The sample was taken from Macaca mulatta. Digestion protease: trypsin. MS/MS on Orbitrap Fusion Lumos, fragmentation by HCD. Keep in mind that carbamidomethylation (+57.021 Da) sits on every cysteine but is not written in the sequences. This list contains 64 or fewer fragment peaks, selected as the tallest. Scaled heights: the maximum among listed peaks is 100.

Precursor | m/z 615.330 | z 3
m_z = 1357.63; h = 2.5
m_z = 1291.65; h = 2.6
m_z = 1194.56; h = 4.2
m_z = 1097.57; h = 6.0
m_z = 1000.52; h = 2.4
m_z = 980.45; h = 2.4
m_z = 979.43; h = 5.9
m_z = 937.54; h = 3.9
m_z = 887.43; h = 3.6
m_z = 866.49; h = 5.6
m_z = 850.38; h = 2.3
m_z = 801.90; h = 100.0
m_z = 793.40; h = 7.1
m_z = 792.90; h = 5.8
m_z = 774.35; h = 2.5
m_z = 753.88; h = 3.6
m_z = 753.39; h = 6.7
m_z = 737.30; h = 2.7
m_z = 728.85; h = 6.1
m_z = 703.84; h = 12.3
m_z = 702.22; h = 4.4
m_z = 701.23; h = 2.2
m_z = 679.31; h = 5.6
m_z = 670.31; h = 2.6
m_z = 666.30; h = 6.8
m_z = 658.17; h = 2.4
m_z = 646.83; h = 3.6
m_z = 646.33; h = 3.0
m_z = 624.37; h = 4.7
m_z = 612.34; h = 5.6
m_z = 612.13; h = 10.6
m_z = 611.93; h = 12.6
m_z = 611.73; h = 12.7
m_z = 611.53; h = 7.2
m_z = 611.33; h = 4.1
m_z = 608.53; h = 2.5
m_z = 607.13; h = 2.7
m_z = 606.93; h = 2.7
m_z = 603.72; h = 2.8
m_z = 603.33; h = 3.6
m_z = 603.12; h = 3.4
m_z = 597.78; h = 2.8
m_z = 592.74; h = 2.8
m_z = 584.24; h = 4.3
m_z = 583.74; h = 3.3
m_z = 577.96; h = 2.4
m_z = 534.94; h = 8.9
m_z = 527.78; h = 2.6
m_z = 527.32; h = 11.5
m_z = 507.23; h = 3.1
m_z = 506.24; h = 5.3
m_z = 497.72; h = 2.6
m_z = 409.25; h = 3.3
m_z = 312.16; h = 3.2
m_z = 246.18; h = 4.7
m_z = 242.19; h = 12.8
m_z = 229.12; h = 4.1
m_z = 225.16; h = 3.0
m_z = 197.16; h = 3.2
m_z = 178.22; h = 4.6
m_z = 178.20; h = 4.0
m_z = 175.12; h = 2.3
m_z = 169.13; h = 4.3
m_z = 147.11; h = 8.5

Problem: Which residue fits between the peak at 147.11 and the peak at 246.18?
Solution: Here the gap is 99.07, a match for valine (V) with its residue mass of 99.07.

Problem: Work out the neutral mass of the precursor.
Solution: Using (m/z − 1.00728) × 3, the mass is 1842.968 Da.

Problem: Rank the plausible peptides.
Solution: LKPVDGHCALESKYVK (prob. 0.99)

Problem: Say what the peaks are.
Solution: y(1) 147.11, b(2)-NH3 225.16, b(2) 242.19, y(2) 246.18, internal-PVD 312.16, y(3) 409.25, internal-PVDGH 506.24, y(14)^3+ 534.94, y(5) 624.37, y(11)^2+ 646.33, y(11)^2+ 13C 646.83, y(12)^2+ 703.84, y(14)-H2O^2+ 792.90, y(14)-NH3^2+ 793.40, y(14)^2+ 801.90, y(7) 866.49, y(8) 937.54, y(9) 1097.57, y(11) 1291.65